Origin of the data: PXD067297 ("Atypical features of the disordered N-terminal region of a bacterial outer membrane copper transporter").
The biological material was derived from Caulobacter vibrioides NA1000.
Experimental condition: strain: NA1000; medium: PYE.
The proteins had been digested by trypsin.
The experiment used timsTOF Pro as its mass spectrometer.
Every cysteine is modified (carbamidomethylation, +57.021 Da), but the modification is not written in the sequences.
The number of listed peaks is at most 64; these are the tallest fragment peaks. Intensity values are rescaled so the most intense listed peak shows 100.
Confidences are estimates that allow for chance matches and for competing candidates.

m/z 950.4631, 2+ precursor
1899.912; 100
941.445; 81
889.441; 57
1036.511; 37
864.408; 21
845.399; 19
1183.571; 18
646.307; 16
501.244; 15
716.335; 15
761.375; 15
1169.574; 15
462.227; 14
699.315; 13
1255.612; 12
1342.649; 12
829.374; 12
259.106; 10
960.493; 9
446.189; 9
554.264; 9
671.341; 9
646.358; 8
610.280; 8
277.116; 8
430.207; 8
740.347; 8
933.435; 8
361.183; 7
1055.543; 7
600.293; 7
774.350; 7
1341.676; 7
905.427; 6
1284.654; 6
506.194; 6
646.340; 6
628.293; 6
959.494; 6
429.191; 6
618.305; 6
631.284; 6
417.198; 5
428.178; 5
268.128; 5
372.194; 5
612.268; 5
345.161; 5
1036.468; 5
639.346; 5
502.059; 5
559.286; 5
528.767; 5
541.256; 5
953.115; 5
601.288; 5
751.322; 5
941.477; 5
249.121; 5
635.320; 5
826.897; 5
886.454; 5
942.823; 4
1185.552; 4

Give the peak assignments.
361.183 → y3
462.227 → y4
646.358 → y6
761.375 → y7
889.441 → y9
1036.511 → y10
1183.571 → y11
446.189 → b4
646.307 → b6
864.408 → b8
826.897 → y16-H2O^2
428.178 → b4-H2O
541.256 → b5-H2O
628.293 → b6-H2O
618.305 → a6
941.445 → precursor-H2O^2
1899.912 → precursor
417.198 → TDLS internal

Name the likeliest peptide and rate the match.
TQTDLSAFFGADLATADR
Confidence: 99%

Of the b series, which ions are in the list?
b4, b6 and b8.

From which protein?
Serine hydroxymethyltransferase (glyA, Q9A8J6), residues 3 to 20.

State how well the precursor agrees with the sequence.
A theoretical m/z of 950.4578 puts the error at +5.6 ppm.